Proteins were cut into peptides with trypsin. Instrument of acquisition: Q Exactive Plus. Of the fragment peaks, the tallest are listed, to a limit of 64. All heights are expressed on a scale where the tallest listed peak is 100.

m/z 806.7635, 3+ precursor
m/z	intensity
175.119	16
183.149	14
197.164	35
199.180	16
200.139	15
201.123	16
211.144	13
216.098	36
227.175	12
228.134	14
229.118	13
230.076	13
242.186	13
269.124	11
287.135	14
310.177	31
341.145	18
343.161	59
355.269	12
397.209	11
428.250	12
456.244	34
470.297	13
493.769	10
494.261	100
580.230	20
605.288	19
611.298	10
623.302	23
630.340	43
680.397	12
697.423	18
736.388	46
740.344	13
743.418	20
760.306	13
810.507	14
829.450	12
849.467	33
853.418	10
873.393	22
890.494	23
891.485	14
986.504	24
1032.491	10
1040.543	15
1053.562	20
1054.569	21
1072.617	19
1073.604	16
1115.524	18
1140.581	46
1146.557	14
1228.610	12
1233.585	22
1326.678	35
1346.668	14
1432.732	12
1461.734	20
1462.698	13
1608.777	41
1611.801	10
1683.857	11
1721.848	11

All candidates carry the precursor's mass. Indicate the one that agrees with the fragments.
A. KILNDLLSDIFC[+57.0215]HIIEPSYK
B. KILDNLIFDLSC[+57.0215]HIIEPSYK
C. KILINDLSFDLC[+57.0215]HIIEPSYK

Best fit: B

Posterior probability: 99%
Peak labels: b(2) (242.186) | y(2) (310.177) | int LDN (343.161) | b(3) (355.269) | y(3) (397.209) | int ILDN (456.244) | b(4) (470.297) | y(8) 2+ (493.769) | y(4) (494.261) | y(5)-H2O (605.288) | y(5) (623.302) | b(6)-NH3 (680.397) | b(6) (697.423) | y(6) (736.388) | b(7) (810.507) | y(7) (849.467) | y(17) 2+ (1032.491) | b(9) (1072.617) | y(9) (1146.557) | y(10) (1233.585) | y(11) (1346.668) | b(12) (1432.732) | y(13) (1608.777) | y(14) (1721.848)